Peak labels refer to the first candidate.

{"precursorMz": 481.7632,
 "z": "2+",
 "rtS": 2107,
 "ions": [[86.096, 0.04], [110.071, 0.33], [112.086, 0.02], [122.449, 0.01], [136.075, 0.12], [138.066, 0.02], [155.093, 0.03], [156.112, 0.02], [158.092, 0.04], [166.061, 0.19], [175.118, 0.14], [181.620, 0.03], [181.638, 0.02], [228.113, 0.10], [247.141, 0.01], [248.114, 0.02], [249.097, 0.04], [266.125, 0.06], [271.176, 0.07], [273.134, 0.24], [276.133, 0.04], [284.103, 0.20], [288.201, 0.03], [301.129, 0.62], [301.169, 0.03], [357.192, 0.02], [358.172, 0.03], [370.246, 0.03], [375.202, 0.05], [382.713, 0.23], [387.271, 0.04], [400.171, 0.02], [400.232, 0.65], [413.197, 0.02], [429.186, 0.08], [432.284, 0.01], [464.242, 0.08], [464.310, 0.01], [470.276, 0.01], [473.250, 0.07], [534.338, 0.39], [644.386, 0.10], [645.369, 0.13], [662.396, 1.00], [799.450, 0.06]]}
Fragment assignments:
175.12  y1
288.20  y2
387.27  y3
534.34  y4
662.40  y5
799.45  y6
400.23  y6(2+)
301.13  b2
429.19  b3
158.09  y1-NH3
271.18  y2-NH3
370.25  y3-NH3
645.37  y5-NH3
273.13  a2
473.25  p-NH3(2+)
247.14  internal-FV
266.13  internal-HQ
276.13  internal-QF
375.20  internal-QFV
86.10  L/I immonium
110.07  H immonium
112.09  R-NH3 immonium
136.08  Y immonium
Putative peptide: YHQFVLR
Certainty: 99%
Modified residues: none; Formula: C46H67N13O10; Monoisotopic mass: 961.5134 Da; Mass error: -1.6 ppm; Bonds covered: 6 of 6; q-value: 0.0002; Precursor neutral mass: 961.512 Da; Termini: one end was not made by the enzyme; Order not shown by the fragments: none

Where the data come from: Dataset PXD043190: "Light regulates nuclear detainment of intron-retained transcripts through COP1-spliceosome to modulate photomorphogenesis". Sample from Arabidopsis thaliana. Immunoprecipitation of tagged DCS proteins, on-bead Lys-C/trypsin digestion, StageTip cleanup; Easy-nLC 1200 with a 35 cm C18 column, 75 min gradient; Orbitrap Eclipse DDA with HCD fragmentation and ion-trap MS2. Conditions of this sample: genotype: DCS2 overexpression (YFP tag); treatment: immunoprecipitation bait DCS2 (YFP tag). The peptides result from digestion with trypsin. How were the ions fragmented? By HCD.